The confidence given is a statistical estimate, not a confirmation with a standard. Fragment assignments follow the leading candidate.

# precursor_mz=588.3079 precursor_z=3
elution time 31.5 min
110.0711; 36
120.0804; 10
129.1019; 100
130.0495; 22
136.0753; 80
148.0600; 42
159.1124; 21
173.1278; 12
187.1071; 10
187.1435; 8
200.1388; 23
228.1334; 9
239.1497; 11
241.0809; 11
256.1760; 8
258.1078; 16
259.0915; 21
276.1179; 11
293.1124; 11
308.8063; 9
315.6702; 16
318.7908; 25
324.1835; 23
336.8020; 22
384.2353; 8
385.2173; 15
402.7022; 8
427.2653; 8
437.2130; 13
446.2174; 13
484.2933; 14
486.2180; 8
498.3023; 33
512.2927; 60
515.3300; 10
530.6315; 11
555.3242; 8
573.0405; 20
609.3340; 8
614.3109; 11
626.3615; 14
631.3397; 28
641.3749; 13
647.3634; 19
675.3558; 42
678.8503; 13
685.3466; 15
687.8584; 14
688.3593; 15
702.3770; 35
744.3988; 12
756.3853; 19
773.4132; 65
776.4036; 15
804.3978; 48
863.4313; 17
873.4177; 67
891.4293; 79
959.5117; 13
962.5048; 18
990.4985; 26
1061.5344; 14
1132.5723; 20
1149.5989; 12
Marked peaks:
y1 +E 148.0600
y2 +Q 276.1179
y5 +KNL 631.3397
y6 +A 702.3770
y7 +A 773.4132
y9 +SV 959.5117
b2 +VR 256.1760
b3 +Q 384.2353
b4 +Q 512.2927
b5 +Y 675.3558
b6 +E 804.3978
b6(2+) 402.7022
b7 +S 891.4293
b7(2+) 446.2174
b8 +V 990.4985
b9 +A 1061.5344
b10 +A 1132.5723
b12(2+) +KN 687.8584
b13(2+) +L 744.3988
y1-H2O 130.0495
y2-H2O 258.1078
y2-NH3 259.0915
y4-NH3 486.2180
y5-NH3 614.3109
y6-NH3 685.3466
y7-NH3 756.3853
b2-NH3 239.1497
b2-NH3(2+) 120.0804
b7-H2O 873.4177
b7-H2O(2+) 437.2130
b12-H2O(2+) 678.8503
a5 647.3634
a6 776.4036
a7 863.4313
a8 962.5048
internal-SV-CO 159.1124
internal-SV 187.1071
internal-AK 200.1388
internal-NL 228.1334
internal-YE 293.1124
internal-AAKN 385.2173
internal-AKNL 427.2653
imm. Y 136.0753
b12(2+) M+1 688.3593
Likeliest peptide: VRQQYESVAAKNLQE
Match probability: 99%
Formula: C75H123N23O26 | Monoisotopic mass: 1761.9010 Da | Intensity explained: 72% | Organism: Homo sapiens | Order not fixed by the main ion series: V1-R2, K11-N12

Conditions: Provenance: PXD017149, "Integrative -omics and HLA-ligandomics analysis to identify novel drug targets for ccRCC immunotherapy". The sample comes from Homo sapiens. Conditions of this sample: material: tumor tissue; clinical group: clear cell renal cell carcinoma; extract: HLA class II peptides (Tü39 and L243 immunoprecipitation). Protease: none. The peptide ions were fragmented by HCD; the mass spectrometer was LTQ Orbitrap.